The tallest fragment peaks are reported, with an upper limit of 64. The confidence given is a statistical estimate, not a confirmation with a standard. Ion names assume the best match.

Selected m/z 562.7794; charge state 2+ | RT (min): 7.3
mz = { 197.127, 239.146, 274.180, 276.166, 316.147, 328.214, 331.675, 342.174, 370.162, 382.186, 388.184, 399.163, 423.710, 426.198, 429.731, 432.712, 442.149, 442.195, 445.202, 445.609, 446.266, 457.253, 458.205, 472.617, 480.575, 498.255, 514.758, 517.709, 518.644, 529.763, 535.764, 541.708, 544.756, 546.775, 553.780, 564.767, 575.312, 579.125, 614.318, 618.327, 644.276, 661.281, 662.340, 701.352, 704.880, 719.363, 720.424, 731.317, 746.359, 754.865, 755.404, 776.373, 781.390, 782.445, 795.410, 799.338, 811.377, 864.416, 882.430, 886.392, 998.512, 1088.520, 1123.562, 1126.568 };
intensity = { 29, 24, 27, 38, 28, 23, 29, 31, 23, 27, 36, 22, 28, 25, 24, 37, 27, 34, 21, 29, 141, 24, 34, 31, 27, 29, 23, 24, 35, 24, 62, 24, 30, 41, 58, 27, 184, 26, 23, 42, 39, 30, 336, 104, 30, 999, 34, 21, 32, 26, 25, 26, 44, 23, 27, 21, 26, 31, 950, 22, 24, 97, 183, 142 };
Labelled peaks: 276.166 is y2 +RT | 446.266 is y4 +AV | 575.312 is y5 +E | 662.340 is y6 +S | 331.675 is y6++ | 719.363 is y7 +G | 882.430 is y8 +Y | 498.255 is y9++ +L | 701.352 is y7-H2O | 864.416 is y8-H2O | 432.712 is y8-H2O++ | 388.184 is b3-H2O | 445.202 is b4-H2O | 661.281 is b6-H2O | 553.780 is parent-H2O++
Interpretation: ELYGSEAVRT (confidence 99%)
Modifications: none | Intensity explained: 64% | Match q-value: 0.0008 | Observed mass: 1123.544 Da

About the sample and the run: Cleaved with trypsin. The peptide ions were fragmented by CID; the mass spectrometer was timsTOF Pro.